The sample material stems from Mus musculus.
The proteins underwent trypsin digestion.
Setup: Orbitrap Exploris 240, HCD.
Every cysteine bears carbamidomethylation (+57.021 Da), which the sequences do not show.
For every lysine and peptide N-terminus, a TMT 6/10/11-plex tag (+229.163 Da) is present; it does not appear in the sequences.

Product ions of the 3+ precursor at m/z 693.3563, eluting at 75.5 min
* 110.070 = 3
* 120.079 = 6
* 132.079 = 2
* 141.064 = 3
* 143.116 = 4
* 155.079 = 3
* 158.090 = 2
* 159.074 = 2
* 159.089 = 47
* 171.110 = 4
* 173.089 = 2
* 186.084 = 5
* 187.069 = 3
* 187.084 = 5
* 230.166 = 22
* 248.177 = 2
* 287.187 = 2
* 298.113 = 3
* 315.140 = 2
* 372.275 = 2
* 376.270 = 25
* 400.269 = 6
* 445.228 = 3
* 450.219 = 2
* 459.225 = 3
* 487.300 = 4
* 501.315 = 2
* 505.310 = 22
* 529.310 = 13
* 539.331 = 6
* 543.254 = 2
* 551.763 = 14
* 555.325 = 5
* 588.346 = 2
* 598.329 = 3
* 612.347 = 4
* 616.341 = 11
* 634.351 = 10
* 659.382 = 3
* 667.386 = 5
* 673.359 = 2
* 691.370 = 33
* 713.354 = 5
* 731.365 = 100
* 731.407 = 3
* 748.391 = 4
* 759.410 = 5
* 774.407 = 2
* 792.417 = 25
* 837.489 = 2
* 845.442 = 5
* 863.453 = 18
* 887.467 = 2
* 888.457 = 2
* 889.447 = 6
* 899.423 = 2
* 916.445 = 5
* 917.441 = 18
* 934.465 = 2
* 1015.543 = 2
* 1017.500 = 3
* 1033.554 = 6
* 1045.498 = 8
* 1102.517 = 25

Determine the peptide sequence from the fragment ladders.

Precursor (3+) at m/z 693.3563: neutral mass 2077.047 Da.

y series, reading in from the C-terminus, initial value water plus a proton (19.018):
y1 376.270: +357.252 = K(+229.16)
y2 505.310: +129.040 = E
y3 634.351: +129.041 = E
y4 691.370: +57.019 = G
y5 792.417: +101.047 = T
y6 863.453: +71.036 = A
y8 1033.554: +170.101 = a gap that fits A + V, or G + L/I (order open)
From the end of the y ladder to the whole peptide (MH+): 1044.50 = a gap, not read here

Here is the b series, read from the N-terminus and starting from a proton (1.007):
b1 287.187: +286.180 = G with the terminal +229.16
b2 400.269: +113.082 = L/I
b3 529.310: +129.041 = E
b4 616.341: +87.031 = S
b5 731.365: +115.024 = D
b6 917.441: +186.076 = W
b7 1045.498: +128.057 = Q
b8 1102.517: +57.019 = G

Between the cleavages of b 1102.517 and y 863.453, by the precursor mass: 113.09 = L/I

Matched peptide: GLESDWQGLATGEEK. Calculated mass: 2077.073 Da. The mass differences alone cannot distinguish L from I.

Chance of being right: 99%
Assignments:
y1: 376.270
y2: 505.310
y3: 634.351
y4: 691.370
y5: 792.417
y6: 863.453
y8: 1033.554
b1: 287.187
b2: 400.269
b3: 529.310
b4: 616.341
b5: 731.365
b6: 917.441
b7: 1045.498
b8: 1102.517
y2-H2O: 487.300
y4-H2O: 673.359
y5-H2O: 774.407
y6-H2O: 845.442
y8-H2O: 1015.543
b4-H2O: 598.329
b5-H2O: 713.354
b6-H2O: 899.423
a2: 372.275
a3: 501.315
a4: 588.346
a6: 889.447
a7: 1017.500
TG-H2O internal: 141.064
GL-CO internal: 143.116
AT-H2O internal: 155.079
QG-CO internal: 158.090
TG internal: 159.074
GL internal: 171.110
AT internal: 173.089
QG internal: 186.084
GE internal: 187.069
WQ internal: 315.140
Imm-W: 159.089
cleaved tag: 230.166